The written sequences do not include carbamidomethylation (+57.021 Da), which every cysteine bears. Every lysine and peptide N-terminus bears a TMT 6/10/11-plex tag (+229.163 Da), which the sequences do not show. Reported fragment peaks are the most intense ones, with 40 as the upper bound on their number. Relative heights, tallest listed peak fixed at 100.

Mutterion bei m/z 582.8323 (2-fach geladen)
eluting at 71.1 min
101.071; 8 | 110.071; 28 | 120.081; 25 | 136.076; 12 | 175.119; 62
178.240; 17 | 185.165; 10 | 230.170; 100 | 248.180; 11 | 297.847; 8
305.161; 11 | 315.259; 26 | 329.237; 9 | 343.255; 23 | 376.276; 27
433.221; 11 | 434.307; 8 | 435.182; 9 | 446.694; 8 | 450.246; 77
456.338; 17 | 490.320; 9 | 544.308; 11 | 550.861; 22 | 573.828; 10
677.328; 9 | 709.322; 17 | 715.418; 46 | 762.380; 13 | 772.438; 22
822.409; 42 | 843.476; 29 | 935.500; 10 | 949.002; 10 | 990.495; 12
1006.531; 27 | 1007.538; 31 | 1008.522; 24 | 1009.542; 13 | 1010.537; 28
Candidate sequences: {"ILGSDGAFR": "firm, 99%"}
PTMs: only the fixed ones | Monoisotopic mass: 1163.6502 Da | Mass error: -0.1 ppm | Share of listed intensity explained: 58% | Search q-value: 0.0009 | Neutral mass: 1163.650 Da
Peak labels: 230.170 cleaved tag | 450.246 y4 | 175.119 y1 | 715.418 b5 | 822.409 y8 | 843.476 b7 | 315.259 a1 | 120.081 imm(F) | 343.255 b1 | 772.438 b6 | 456.338 b2 | 709.322 y7 | 305.161 y2-NH3 | 433.221 y4-NH3 | 573.828 precursor-H2O++

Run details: Derived from Felis catus. Recorded for this sample: material: kidney medulla. The peptides come from proteins digested with trypsin. Note that the instrument was Orbitrap Fusion Lumos.